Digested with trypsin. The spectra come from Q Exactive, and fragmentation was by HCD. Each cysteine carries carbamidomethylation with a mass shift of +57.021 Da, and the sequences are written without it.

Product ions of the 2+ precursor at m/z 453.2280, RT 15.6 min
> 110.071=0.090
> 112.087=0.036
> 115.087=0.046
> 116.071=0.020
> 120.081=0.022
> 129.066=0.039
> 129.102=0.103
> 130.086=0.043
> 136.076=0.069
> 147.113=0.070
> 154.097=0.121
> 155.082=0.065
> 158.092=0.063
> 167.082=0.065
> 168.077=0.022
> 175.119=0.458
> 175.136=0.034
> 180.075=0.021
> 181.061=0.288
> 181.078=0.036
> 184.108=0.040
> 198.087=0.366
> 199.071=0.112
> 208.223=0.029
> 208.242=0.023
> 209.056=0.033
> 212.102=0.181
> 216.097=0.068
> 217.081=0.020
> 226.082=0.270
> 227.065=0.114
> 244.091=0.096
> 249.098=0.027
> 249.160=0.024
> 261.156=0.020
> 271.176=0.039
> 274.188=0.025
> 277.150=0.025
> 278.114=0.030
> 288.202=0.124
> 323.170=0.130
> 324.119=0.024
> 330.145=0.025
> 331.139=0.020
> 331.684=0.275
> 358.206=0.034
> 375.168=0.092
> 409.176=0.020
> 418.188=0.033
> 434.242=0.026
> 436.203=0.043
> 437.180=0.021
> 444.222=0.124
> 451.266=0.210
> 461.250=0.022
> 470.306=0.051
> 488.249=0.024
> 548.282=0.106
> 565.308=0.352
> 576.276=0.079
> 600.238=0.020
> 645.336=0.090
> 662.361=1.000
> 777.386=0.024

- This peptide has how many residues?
  Length: 7 residues.

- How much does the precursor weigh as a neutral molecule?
  Result 904.441 Da; calc: (m/z − 1.00728) × 2.

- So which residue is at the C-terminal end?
  Arginine, written R.

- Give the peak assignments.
  112.087: imm. R-NH3
136.076: imm. Y
158.092: y1-NH3+
175.119: y1+
184.108: int(PN-CO)
212.102: int(PN)
216.097: a2+
226.082: b2-H2O+
227.065: b2-NH3+
244.091: b2+
271.176: y2-NH3+
278.114: int(NY)
288.202: y2+
323.170: y5-NH3++
324.119: b3-NH3+
331.684: y5++
375.168: int(PNY)
434.242: y3-NH3+
437.180: b4-H2O+
444.222: parent-H2O++
451.266: y3+
488.249: int(PNYL)
548.282: y4-NH3+
565.308: y4+
600.238: b5-H2O+
645.336: y5-NH3+
662.361: y5+
777.386: y6+

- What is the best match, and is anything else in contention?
  QDPNYLR (0.99)

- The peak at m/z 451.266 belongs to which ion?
  At m/z 451.266 the ion is y3+, which denotes the last 3 residues (YLR), charge 1+.

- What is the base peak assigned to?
  Ion: y5+. m/z: 662.361. Corresponds to the last 5 residues (PNYLR), charge 1+.

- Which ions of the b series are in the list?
  b2.

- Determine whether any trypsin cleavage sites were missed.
  Zero missed sites.